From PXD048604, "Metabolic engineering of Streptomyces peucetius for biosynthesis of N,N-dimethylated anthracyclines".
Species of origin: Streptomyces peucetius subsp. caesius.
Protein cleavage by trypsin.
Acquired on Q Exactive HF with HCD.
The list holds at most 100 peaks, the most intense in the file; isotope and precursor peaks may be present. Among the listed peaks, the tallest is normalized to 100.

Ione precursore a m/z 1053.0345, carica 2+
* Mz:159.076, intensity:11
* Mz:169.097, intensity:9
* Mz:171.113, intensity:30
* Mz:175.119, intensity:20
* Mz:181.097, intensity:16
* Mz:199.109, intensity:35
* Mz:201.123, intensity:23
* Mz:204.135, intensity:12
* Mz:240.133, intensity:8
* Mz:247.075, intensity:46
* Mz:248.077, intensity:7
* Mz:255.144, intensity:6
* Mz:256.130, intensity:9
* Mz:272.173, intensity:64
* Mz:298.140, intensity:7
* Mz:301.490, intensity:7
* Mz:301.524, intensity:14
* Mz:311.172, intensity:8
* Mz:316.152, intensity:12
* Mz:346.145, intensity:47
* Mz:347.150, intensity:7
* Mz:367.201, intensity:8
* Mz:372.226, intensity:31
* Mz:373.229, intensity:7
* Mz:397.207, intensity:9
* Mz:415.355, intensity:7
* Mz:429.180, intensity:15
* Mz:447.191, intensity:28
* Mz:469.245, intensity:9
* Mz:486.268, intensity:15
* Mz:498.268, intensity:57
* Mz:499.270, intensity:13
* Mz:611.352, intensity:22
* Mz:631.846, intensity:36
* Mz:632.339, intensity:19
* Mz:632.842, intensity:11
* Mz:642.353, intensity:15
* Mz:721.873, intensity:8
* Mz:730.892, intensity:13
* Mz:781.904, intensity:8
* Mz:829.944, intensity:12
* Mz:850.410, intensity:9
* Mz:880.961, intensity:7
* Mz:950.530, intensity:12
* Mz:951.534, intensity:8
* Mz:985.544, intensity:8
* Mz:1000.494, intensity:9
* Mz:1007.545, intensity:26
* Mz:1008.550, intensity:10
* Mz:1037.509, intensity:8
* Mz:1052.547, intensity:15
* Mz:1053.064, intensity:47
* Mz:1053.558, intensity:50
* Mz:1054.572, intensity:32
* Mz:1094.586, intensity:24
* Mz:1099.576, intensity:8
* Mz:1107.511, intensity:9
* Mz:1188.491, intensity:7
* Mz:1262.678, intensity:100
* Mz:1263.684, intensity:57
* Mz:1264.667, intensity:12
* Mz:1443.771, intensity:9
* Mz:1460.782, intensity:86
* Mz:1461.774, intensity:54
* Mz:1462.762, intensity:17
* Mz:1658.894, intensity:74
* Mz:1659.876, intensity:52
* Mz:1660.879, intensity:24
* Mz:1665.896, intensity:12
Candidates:
* MDVTPTPTPASGPELLPEPR, probability 99%
Molecular formula: C92H149N23O31S; Calculated mass: 2104.0511 Da; Share of listed intensity explained: 66%; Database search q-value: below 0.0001; Observed mass: 2104.054 Da; Stretches of unproven order: M1-D2, P5-T6, P7-T8, P9-A10, P13-L15, P17-E18
Labelled peaks:
  175.119 y1 +R
  272.173 y2 +P
  498.268 y4 +PE
  611.352 y5 +L
  950.530 y8 +PEL
  1007.545 y9 +G
  1094.586 y10 +S
  1262.678 y12 +PA
  631.846 y12++
  1460.782 y14 +PT
  730.892 y14++
  1658.894 y16 +PT
  829.944 y16++
  247.075 b2 +MD
  346.145 b3 +V
  447.191 b4 +T
  255.144 y2-NH3
  429.180 b4-H2O
  159.076 internal AS
  169.097 internal PA
  171.113 internal TP-CO
  181.097 internal TP-H2O
  199.109 internal TP
  201.123 internal VT
  256.130 internal PAS
  298.140 internal DVT-H2O
  316.152 internal DVT
  367.201 internal PTPA
  397.207 internal TPTP
  248.077 b2 13C
  347.150 b3 13C
  499.270 y4 13C
  951.534 y8 13C
  1008.550 y9 13C
  1263.684 y12 13C
  1461.774 y14 13C